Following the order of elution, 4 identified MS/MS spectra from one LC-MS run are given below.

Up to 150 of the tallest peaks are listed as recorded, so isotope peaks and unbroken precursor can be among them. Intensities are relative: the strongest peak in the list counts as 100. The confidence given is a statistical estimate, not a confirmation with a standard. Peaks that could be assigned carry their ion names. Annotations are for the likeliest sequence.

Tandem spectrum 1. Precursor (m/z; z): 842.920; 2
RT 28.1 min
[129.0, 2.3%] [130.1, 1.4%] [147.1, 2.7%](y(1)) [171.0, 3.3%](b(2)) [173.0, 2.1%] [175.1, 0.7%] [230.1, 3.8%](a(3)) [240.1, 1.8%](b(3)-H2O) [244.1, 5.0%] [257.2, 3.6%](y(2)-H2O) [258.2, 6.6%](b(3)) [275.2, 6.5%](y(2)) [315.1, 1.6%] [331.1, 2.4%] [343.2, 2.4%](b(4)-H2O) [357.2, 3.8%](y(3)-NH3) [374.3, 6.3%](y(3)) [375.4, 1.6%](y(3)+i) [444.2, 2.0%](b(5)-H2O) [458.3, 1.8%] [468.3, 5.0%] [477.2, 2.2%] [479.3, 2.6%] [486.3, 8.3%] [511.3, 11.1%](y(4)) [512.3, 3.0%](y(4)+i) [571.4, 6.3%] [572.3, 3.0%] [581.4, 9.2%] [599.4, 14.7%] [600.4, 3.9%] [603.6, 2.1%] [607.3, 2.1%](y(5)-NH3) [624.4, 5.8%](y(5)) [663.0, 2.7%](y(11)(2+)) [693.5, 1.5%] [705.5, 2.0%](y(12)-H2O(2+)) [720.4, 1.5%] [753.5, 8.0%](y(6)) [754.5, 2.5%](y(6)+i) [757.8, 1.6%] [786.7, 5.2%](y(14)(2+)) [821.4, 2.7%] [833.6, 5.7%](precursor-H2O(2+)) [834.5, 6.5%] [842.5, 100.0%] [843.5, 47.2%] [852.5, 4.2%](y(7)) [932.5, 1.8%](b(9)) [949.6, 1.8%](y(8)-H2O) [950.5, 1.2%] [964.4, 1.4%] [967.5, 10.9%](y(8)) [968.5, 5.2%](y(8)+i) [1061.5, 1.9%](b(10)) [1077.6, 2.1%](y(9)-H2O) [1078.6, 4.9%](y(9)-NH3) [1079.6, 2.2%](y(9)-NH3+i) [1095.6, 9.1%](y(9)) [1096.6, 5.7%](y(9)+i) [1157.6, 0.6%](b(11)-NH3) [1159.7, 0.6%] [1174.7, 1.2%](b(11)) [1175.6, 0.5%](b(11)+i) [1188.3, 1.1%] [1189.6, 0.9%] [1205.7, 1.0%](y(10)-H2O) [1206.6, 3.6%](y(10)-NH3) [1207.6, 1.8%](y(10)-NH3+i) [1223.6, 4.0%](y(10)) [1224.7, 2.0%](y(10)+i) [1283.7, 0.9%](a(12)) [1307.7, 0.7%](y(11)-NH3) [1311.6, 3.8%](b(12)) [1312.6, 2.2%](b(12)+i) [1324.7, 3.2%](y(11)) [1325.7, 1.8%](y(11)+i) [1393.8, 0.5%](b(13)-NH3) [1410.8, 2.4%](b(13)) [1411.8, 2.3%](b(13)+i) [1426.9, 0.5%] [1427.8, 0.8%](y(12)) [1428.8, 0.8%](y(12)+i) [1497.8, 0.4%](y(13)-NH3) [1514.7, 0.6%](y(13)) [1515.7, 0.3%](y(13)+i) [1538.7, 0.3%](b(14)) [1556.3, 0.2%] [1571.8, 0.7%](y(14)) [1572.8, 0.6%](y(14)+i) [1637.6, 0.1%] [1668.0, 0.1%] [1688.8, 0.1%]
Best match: IGSCTQQDVELHVQK (confidence 0.90)
Organism: Homo sapiens

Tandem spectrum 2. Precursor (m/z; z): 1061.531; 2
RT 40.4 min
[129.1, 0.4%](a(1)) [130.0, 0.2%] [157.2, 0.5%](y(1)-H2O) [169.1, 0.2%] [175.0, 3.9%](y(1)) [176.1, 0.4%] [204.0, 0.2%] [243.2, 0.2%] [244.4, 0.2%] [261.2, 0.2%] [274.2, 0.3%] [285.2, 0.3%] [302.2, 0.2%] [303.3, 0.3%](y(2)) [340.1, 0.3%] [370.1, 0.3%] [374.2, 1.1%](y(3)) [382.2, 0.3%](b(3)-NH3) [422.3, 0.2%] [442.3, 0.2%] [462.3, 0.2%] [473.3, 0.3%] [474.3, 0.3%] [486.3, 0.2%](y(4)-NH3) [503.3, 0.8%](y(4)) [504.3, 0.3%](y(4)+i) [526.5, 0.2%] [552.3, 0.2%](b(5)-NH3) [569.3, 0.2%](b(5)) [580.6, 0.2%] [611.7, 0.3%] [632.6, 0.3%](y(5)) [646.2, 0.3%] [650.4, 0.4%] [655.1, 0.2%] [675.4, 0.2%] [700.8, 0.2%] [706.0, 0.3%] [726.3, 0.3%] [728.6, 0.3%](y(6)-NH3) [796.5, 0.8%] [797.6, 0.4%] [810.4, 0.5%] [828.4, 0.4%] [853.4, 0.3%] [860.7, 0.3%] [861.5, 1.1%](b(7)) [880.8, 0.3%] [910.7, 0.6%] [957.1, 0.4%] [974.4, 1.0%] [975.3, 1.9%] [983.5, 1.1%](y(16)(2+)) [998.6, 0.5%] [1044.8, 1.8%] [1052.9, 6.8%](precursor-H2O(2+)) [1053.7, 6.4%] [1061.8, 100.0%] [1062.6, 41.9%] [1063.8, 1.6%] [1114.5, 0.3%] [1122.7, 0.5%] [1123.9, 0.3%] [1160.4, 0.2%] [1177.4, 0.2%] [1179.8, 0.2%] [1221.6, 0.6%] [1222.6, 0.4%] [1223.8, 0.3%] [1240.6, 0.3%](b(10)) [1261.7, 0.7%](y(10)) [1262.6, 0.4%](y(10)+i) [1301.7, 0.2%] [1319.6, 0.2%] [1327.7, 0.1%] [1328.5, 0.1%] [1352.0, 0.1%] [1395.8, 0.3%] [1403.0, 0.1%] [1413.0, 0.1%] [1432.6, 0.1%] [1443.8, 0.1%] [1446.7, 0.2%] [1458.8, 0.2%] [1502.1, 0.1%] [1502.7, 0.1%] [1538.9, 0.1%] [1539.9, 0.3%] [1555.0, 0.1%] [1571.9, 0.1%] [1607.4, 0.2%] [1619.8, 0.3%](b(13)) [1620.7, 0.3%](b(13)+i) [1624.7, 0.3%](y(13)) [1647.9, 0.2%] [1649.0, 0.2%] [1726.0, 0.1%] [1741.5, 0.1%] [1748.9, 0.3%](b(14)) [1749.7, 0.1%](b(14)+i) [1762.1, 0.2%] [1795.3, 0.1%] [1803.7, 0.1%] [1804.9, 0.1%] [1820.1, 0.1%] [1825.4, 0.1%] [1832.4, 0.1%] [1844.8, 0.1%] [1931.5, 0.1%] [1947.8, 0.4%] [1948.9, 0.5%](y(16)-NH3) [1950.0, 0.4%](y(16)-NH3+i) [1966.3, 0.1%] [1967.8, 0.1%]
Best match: RQNVAYEYLCHLEEAKR (confidence 0.90)
Organism: Homo sapiens

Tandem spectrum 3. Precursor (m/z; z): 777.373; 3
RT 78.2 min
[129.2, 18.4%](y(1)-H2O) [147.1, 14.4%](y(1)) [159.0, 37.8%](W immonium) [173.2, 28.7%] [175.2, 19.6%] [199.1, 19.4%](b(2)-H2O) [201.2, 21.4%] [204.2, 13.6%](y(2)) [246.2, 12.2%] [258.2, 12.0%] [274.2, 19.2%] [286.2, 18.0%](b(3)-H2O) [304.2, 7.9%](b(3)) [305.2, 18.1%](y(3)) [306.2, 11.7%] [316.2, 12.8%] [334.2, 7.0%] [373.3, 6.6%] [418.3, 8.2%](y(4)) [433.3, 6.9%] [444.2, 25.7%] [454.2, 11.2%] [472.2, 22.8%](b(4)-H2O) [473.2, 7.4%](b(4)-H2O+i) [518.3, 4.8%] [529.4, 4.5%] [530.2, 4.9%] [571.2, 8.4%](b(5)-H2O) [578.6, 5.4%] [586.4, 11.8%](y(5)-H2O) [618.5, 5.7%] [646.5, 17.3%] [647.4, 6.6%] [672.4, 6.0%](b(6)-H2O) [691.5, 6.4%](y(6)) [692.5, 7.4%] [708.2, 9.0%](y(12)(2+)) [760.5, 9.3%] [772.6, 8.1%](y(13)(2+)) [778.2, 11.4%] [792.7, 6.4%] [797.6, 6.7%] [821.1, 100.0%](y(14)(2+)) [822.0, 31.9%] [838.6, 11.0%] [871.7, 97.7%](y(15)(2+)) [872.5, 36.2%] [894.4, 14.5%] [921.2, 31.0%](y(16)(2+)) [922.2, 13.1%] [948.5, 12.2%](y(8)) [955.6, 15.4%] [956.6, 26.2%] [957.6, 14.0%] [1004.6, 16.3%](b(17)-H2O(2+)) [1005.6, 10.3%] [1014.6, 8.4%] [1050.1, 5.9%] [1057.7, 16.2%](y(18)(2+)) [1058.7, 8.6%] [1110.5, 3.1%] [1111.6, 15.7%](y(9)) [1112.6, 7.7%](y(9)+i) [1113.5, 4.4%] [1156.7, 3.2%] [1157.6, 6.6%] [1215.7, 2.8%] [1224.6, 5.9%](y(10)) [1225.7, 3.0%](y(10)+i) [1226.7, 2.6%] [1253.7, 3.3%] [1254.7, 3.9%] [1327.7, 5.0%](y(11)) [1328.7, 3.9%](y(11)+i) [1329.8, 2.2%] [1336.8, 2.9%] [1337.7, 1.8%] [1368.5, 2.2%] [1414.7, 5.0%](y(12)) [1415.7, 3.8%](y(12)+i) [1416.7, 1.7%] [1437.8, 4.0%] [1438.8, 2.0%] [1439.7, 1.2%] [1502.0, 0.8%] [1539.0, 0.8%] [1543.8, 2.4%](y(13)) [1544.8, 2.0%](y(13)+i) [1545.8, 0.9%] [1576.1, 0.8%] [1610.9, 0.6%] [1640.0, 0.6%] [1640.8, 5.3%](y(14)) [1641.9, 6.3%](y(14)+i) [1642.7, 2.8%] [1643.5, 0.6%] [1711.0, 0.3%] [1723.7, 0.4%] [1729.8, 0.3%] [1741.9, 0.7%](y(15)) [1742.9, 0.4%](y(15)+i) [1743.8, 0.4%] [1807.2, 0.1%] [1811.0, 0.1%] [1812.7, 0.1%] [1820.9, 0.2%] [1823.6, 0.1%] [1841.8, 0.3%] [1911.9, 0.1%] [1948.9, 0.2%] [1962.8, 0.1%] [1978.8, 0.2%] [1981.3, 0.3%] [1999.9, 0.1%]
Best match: ESSWVTPESCLYKESWLTGK (confidence 0.90)
Organism: Homo sapiens

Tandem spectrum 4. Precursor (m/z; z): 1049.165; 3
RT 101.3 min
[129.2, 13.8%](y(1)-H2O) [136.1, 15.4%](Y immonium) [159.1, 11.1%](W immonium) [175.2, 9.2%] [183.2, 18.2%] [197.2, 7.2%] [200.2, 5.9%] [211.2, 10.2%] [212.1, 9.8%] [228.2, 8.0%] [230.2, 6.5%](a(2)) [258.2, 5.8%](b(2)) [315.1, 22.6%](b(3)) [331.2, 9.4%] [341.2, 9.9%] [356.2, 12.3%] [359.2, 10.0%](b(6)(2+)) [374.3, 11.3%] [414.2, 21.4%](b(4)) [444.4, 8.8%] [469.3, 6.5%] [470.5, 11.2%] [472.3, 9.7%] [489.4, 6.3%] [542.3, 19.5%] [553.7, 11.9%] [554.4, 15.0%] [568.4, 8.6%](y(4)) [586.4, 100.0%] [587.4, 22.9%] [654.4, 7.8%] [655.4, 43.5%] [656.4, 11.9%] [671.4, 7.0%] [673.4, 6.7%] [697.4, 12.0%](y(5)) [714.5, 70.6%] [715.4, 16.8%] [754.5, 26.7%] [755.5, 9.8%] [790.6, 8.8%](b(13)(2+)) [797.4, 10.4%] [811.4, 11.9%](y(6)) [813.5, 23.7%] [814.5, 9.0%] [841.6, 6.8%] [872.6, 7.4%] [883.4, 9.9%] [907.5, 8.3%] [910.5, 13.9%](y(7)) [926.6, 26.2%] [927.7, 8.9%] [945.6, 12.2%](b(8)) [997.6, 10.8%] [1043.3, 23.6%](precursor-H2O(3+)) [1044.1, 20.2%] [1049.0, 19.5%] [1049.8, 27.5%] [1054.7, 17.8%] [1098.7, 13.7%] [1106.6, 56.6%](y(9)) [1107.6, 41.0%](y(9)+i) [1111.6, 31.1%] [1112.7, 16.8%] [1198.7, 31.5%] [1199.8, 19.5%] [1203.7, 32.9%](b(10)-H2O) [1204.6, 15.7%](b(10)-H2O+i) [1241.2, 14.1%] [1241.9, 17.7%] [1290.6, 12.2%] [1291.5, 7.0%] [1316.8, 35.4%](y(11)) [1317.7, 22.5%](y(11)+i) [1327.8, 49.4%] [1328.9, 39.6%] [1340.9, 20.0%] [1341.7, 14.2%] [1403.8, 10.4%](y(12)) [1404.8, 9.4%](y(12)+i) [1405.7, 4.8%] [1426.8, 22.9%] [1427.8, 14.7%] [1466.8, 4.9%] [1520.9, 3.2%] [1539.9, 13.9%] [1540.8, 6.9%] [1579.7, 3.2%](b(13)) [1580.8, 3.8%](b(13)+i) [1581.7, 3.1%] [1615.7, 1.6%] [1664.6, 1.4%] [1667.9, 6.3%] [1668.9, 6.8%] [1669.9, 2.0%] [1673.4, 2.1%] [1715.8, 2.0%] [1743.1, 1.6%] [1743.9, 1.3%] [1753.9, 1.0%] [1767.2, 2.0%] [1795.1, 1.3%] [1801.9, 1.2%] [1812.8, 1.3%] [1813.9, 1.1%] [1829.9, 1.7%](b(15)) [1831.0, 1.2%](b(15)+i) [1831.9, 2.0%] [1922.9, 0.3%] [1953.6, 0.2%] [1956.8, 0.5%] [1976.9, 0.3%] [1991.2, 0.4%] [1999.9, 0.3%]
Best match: WAGVFRDIFEEDNYSPIPVVNEEEYK (confidence 0.99)
Elemental formula: C145H205N33O46; Cleavages seen: 13 of 25; Organism: Homo sapiens; Stretches of unproven order: W1-A2, F5-R6, D7-I8, F9-N13, P16-I17, P18-V19, E23-K26

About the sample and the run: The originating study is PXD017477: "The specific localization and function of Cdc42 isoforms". Biological source: Homo sapiens. Protease for the digest: trypsin. The peptide ions were fragmented by HCD; the mass spectrometer was Orbitrap Fusion. Fragment masses are of low resolution, good to about 0.5 m/z.